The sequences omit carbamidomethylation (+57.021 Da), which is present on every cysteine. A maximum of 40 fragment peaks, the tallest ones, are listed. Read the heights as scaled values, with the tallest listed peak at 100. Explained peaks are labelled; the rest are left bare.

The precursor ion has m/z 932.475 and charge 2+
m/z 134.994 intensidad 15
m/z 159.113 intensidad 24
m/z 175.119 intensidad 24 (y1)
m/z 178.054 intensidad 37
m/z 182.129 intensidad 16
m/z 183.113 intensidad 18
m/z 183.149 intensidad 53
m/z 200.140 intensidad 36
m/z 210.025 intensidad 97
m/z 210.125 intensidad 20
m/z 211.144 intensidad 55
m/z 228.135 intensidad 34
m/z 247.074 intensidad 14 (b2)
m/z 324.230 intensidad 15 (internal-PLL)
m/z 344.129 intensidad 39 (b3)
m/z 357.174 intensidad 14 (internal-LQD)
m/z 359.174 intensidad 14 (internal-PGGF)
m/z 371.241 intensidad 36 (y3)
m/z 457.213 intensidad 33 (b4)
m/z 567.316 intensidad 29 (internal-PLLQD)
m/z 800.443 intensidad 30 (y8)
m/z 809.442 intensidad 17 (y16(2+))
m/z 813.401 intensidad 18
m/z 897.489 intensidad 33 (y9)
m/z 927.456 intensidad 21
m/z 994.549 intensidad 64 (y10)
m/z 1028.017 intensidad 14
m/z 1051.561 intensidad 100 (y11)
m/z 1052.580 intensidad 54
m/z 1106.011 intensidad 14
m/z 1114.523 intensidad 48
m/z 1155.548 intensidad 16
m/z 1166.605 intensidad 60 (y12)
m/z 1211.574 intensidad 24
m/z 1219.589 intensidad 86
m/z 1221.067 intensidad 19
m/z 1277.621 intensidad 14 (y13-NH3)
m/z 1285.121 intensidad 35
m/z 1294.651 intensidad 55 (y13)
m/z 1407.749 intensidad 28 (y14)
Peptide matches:
#1 DMPLLQDGPPPGGFAPVR (confident)
Modifications: none
Molecular formula: C84H130N22O24S
Monoisotopic mass: 1862.9349 Da
Explained intensity: 45%
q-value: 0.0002
Measured neutral mass: 1862.935 Da

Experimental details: The sample analysed here came from Arabidopsis thaliana. Immunoprecipitation and mass spectrometry of Pol IV complexes from Arabidopsis flowers. NRPD1-3xFLAG variants (wild type, CYC to AAA, YPMF to AAAA) were expressed in nrpd1-3 mutants to test association with CLSY proteins. Non-transgenic wild type controls were used for CLSY IPs. Flower tissue immunoprecipitation, methanol/ammonium acetate precipitation, reduction, alkylation, trypsin digestion; Easy-nanoLC-1000 coupled to Q-Exactive Plus, data-dependent acquisition, 160 min gradient. Sample details: material: flowers, immunoprecipitated. For digestion, trypsin was used.